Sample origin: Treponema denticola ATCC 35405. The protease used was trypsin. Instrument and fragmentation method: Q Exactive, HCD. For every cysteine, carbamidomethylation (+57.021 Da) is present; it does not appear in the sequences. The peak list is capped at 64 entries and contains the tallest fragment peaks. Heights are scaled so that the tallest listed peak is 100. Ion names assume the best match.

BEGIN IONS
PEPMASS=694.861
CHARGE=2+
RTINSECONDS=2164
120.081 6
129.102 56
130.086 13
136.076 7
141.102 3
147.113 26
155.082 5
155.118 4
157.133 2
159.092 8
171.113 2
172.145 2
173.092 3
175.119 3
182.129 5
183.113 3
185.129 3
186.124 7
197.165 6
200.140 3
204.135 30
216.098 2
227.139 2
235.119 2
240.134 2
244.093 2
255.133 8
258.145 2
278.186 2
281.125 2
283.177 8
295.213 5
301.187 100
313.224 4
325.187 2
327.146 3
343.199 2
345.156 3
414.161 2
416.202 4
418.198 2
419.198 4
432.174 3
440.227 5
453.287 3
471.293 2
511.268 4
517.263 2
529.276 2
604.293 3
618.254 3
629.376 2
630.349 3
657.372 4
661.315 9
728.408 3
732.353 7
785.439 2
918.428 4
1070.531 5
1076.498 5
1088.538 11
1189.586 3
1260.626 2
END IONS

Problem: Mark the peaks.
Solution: 301.187 y3, 129.102 y1-H2O, 204.135 y2, 147.113 y1, 130.086 y1-NH3, 1088.538 b11, 661.315 y7, 283.177 y3-H2O, 159.092 imm(W), 186.124 y2-H2O, 732.353 y8, 182.129 b2-H2O, 155.082 int. PG, 295.213 b3-H2O, 1076.498 y11, 1070.531 b11-H2O, 313.224 b3, 657.372 b6, 918.428 y9, 200.140 b2, 1189.586 y12, 185.129 int. AL, 453.287 b5-H2O, 183.113 b2-NH3, 728.408 b7, 327.146 int. GTW-H2O, 345.156 int. GTW, 604.293 y6, 343.199 int. ALGT, 471.293 b5, 629.376 a6, 1260.626 y13, 216.098 int. AGS, 171.113 int. LG, 157.133 int. AL-CO, 172.145 a2, 517.263 y5

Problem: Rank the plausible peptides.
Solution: KALGTWAGSTDPGK, 0.99

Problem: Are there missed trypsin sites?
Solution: It contains 1, located after K1.

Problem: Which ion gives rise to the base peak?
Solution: The annotation at m/z 301.187 is y3, which stands for the last 3 residues (PGK), charge 1+.

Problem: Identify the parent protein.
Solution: Galactose/glucose-binding lipoprotein (mglB, Q73KK1), residues 126 to 139.

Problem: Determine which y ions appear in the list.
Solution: y1, y2, y3, y5, y6, y7, y8, y9, y11, y12 and y13.